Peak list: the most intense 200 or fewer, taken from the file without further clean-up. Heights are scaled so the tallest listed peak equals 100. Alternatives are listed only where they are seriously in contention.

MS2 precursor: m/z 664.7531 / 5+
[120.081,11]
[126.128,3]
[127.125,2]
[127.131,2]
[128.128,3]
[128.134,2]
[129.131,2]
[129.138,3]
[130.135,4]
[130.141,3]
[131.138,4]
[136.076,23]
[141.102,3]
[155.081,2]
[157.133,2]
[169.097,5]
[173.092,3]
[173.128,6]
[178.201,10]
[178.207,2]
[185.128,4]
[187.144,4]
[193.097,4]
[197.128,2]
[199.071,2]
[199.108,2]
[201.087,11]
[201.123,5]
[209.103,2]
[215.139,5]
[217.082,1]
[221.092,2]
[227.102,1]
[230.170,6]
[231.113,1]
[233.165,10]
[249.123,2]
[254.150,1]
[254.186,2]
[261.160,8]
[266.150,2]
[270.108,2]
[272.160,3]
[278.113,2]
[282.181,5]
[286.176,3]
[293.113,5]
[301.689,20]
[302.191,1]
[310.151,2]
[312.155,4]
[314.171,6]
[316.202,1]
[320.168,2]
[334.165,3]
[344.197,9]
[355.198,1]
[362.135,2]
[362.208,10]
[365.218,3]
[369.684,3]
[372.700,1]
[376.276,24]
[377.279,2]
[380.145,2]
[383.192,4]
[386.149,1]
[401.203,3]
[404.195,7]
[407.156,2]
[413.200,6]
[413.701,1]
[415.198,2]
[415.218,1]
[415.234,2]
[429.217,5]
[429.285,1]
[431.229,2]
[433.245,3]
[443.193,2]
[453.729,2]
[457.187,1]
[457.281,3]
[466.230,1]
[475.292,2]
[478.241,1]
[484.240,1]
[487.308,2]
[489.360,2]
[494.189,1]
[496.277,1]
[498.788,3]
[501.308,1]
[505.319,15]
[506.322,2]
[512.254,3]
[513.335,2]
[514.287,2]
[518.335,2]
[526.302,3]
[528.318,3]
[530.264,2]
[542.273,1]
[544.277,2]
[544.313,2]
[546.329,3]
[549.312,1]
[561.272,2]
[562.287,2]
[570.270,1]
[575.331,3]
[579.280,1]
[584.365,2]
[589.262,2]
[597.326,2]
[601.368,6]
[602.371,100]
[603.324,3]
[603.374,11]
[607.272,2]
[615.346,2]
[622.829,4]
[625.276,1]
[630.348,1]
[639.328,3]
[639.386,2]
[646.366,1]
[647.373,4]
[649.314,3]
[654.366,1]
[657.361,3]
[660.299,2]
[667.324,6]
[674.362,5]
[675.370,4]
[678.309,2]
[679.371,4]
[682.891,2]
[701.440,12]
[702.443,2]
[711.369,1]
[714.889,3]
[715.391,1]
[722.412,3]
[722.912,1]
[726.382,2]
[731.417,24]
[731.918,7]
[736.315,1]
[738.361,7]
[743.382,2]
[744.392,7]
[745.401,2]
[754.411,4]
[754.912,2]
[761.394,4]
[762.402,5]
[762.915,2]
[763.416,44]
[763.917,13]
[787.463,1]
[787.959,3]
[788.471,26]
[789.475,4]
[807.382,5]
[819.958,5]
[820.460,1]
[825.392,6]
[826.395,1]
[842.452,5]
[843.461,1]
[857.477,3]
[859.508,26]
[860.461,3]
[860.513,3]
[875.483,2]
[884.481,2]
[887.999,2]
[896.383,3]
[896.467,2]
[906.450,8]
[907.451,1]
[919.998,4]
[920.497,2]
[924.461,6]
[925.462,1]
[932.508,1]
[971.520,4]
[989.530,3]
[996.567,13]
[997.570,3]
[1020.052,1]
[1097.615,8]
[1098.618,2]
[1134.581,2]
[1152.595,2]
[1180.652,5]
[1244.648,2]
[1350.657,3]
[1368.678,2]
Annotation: y_1 +K(+229.16) at 376.28, y_2 +E at 505.32, y_3 +P at 602.37, y_3++ at 301.69, y_4 +V at 701.44, y_5 +S at 788.47, y_6 +A at 859.51, y_7 +H at 996.57, y_7++ at 498.79, y_8 +T at 1097.62, y_8++ at 549.31, y_9 +M(+15.99) at 1244.65, y_9++ at 622.83, y_10++ +I at 679.37, y_11++ +A at 714.89, y_12++ +P at 763.42, y_13++ +L at 819.96, y_14++ +E at 884.48, y_15++ +A at 920.00, y_17++ +SL at 1020.05, b_2 +LF at 261.16, b_3 +T at 362.21, b_4 +L at 475.29, b_5 +A at 546.33, b_7 +ES at 762.40, b_8 +L at 875.48, b_9 +G at 932.51, b_10 +G at 989.53, b_11 +Y at 1152.60, b_13 +ES at 1368.68, y_2-H2O at 487.31, y_3-H2O at 584.37, y_9-CH4SO at 1180.65, y_10-CH4SO++ at 647.37, y_11-CH4SO++ at 682.89, y_12-CH4SO++ at 731.42, y_12-H2O++ at 754.41, y_13-CH4SO++ at 787.96, y_15-CH4SO++ at 888.00, b_3-H2O at 344.20, b_4-H2O at 457.28, b_5-H2O at 528.32, b_6-H2O at 657.36, b_7-H2O at 744.39, b_8-H2O at 857.48, b_10-H2O at 971.52, b_11-H2O at 1134.58, b_13-H2O at 1350.66, a_2 at 233.17, a_5 at 518.34, int PA-CO at 141.10, int LA-CO at 157.13, int PA at 169.10, int AE-CO at 173.09, int SL-CO at 173.13, int LA at 185.13, int TL-CO at 187.14, int GY-CO at 193.10, int VP at 197.13, int ES-H2O at 199.07, int PE-CO at 199.11, int AE at 201.09, int SL at 201.12, int HA at 209.10, int TL at 215.14, int ES at 217.08, int GY at 221.09, int PE at 227.10, int FT-H2O at 231.11, int FT at 249.12, int SLA-H2O at 254.15, int SLA at 272.16, int GGY at 278.11, int LPA at 282.18, int TLA at 286.18, int YE at 293.11, int THA at 310.15, int LAE at 314.17, int ASVP at 355.20, int YES-H2O at 362.14, int YES at 380.15, int M(+15.99)TH at 386.15, int LAES at 401.20, int GGYE at 407.16, int SVPE at 413.20, int TLAE at 415.22, int PAIM(+15.99) at 429.22, int FTLA at 433.25, int M(+15.99)THA at 457.19, int PAIM(+15.99)T at 530.26, int PAIM(+15.99)TH at 667.32, F immonium at 120.08, Y immonium at 136.08, whole tag at 230.17, tag reporter at 126.13, tag reporter at 127.13, tag reporter at 127.13, tag reporter at 128.13, tag reporter at 128.13, tag reporter at 129.13, tag reporter at 129.14, tag reporter at 130.14, tag reporter at 130.14, tag reporter at 131.14, y_3++ iso1 at 302.19, y_1 iso1 at 377.28, y_2 iso1 at 506.32, y_3 iso1 at 603.37, y_4 iso1 at 702.44, y_11++ iso1 at 715.39, y_12-CH4SO++ iso1 at 731.92, b_7-H2O iso1 at 745.40, y_12-H2O++ iso1 at 754.91, y_12++ iso1 at 763.92, y_5 iso1 at 789.48, y_13++ iso1 at 820.46, y_6 iso1 at 860.51, y_15++ iso1 at 920.50, y_7 iso1 at 997.57, y_8 iso1 at 1098.62
Interpretation: LFTLAESLGGYESLAELPAIM(+15.99)THASVPEK(+229.16) (high, 99%)
Modifications: oxidation on M21 and a TMT 6/10/11-plex tag on K29 | Calculated mass: 3318.7260 Da | Explained intensity: 78% | Protein: Cystathionine gamma-lyase (Cth, Q8VCN5) | Species: Mus musculus | Order not fixed by the main ion series: L1-F2, E6-S7

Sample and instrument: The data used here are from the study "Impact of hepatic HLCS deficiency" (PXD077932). Derived from Mus musculus. Recorded for this sample: run type: fraction series; material: liver; genotype: Hlcs floxed; time: 24 h fasted; tmt mix: eGFP-injected control and iCre-injected Hlcs liver knockout; fraction: 6. The protease used was trypsin. These are HCD spectra acquired on Orbitrap Fusion Lumos.